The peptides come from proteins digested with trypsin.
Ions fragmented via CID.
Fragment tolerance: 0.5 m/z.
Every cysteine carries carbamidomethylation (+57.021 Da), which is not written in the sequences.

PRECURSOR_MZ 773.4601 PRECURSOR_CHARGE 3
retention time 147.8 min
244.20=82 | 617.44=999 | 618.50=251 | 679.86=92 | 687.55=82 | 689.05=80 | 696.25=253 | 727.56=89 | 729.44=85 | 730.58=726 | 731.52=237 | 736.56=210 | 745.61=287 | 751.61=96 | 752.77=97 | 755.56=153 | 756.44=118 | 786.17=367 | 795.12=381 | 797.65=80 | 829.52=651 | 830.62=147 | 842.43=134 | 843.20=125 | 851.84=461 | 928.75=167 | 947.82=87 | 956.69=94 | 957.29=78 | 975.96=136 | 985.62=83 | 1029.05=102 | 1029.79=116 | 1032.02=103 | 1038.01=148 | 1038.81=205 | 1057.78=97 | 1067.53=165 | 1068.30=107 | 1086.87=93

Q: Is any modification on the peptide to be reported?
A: No reportable modification.

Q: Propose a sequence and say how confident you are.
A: LLDKITLSTLYEVVLPIYPK 99%

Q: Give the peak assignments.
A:
m/z 617.44: y5
m/z 730.58: y6
m/z 829.52: y7
m/z 851.84: b15^2+
m/z 795.12: b14^2+
m/z 786.17: b14-H2O^2+
m/z 745.61: b13^2+
m/z 696.25: b12^2+
m/z 618.50: y5 M+1
m/z 731.52: y6 M+1
m/z 736.56: b13-H2O^2+
m/z 928.75: y8
m/z 830.62: y7 M+1
m/z 1057.78: y9
m/z 956.69: b17^2+
m/z 1086.87: b19^2+
m/z 947.82: b17-H2O^2+
m/z 985.62: b9
m/z 244.20: y2
m/z 797.65: b7

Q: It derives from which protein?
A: Esterase-like protein (NWMN_2251, A0A0H3KA53), residues 98 to 117.